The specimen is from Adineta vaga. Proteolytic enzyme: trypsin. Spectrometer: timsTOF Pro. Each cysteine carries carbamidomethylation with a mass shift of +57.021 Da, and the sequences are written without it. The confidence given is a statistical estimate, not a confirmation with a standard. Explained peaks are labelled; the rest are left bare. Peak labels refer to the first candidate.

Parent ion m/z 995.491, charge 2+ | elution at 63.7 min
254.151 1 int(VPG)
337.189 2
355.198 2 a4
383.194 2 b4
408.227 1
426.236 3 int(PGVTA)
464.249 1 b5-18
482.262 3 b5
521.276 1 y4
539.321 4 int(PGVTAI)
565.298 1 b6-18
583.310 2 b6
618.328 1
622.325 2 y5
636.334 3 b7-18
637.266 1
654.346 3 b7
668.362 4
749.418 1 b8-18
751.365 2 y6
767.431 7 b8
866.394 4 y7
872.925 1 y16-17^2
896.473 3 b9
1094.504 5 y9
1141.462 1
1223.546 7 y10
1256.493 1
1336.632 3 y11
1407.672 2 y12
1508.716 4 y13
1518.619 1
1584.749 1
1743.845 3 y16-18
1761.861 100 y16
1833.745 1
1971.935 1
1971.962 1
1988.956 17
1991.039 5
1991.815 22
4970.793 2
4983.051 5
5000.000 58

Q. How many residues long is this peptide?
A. The peptide is 18 residues long.

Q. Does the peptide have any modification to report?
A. No.

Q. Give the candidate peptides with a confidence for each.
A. EVPGVTAIEVEDETCTIK (99%)
Looks chimeric with: GTWEYVDGEHFDDYMK, charge 2, m/z 996.41; its peaks: b5 = 637.266, y9 = 1141.462, y10 = 1256.493, y12 = 1518.619, y14 = 1833.745